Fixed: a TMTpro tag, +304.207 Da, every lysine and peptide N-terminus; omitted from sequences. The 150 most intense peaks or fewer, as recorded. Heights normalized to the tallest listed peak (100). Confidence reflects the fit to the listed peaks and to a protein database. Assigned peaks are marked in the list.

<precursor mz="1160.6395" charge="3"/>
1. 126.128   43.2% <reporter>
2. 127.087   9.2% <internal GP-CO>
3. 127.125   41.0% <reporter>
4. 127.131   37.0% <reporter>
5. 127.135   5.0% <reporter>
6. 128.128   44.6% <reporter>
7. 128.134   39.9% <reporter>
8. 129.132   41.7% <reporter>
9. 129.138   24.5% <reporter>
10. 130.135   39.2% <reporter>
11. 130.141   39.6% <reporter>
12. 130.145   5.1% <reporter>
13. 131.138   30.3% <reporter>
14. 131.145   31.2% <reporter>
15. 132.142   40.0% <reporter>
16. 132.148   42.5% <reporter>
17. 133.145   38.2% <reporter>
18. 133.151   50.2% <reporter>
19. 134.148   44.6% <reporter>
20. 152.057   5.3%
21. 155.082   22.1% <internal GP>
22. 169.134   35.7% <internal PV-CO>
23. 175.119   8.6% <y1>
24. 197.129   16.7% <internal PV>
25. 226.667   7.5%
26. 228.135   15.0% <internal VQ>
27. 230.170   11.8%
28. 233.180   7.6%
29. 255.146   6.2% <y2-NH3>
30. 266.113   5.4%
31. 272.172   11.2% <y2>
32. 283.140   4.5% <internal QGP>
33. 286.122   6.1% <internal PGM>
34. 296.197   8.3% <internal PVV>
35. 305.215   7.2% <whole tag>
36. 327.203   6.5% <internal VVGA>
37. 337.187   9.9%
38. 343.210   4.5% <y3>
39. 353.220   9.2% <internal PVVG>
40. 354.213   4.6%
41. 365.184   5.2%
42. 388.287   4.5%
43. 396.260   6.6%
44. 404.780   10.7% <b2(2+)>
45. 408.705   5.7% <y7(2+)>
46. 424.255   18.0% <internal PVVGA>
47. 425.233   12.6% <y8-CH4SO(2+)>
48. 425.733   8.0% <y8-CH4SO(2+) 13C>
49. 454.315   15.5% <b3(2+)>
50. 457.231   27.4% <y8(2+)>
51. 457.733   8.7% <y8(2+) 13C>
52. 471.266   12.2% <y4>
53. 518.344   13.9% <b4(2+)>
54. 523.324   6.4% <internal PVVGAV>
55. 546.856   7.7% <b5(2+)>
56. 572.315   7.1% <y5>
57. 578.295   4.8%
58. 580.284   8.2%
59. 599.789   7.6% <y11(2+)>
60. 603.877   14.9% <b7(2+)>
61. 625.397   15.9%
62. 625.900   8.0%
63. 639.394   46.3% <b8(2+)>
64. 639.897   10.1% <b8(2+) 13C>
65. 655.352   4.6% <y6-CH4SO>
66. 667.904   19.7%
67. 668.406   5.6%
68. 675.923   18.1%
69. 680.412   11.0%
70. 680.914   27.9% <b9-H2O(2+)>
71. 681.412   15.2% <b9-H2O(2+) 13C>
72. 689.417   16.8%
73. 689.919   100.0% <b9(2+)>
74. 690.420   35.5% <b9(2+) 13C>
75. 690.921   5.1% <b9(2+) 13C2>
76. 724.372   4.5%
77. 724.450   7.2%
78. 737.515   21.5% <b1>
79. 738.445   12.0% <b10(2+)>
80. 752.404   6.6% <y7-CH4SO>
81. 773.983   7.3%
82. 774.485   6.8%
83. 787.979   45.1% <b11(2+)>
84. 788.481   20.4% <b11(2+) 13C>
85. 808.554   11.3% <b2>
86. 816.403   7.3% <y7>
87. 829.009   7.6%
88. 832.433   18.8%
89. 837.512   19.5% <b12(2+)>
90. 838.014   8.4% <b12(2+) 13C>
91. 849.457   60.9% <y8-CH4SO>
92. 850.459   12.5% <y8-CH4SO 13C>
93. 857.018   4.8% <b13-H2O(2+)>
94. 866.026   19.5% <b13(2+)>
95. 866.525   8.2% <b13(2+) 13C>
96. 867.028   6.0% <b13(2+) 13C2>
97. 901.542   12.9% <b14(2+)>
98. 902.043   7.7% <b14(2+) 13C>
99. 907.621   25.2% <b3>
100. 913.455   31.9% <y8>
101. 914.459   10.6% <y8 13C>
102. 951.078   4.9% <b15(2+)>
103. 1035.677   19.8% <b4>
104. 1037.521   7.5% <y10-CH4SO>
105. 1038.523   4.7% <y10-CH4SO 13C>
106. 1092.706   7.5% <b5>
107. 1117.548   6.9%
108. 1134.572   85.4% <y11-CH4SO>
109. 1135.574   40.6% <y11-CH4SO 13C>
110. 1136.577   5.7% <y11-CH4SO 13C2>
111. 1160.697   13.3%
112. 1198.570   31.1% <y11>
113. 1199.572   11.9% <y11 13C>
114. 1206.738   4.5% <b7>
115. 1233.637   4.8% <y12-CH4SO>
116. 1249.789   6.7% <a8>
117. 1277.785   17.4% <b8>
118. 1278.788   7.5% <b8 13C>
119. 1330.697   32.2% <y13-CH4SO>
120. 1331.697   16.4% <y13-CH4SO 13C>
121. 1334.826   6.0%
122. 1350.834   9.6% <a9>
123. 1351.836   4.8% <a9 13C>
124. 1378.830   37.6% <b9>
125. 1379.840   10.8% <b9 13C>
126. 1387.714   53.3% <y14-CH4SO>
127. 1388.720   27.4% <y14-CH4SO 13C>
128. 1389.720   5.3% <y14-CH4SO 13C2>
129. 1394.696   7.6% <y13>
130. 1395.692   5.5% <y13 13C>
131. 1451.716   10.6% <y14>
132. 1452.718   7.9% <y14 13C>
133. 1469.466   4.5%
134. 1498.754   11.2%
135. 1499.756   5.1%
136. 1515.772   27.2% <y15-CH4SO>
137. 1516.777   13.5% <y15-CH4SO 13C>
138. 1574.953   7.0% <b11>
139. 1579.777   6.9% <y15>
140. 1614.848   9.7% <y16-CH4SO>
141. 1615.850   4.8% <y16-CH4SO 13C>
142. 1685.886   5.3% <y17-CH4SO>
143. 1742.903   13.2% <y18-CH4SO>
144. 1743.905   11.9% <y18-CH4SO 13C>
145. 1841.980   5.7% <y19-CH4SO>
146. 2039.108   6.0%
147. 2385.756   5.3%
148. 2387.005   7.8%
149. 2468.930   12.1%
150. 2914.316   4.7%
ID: KAVQGGGATPVVGAVQGPVPGMPPM[+15.9949]TQAPR (99%)
Modifications: oxidation on M25; Elemental formula: C140[13C]14H257N39[15N]4O43S2; Theoretical neutral mass: 3478.9038 Da; Matched intensity: 87%; Bonds covered: 24 of 29; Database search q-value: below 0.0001; Source protein: U1 small nuclear ribonucleoprotein A (SNRPA, P09012); Protein positions: 123-152

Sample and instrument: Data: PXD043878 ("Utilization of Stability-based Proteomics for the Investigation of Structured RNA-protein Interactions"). Taxon: Homo sapiens. Conditions of this sample: strain: LNCaP; material: nuclear lysate. The digest was prepared with trypsin. How were the spectra acquired? On Orbitrap Exploris 480, using HCD.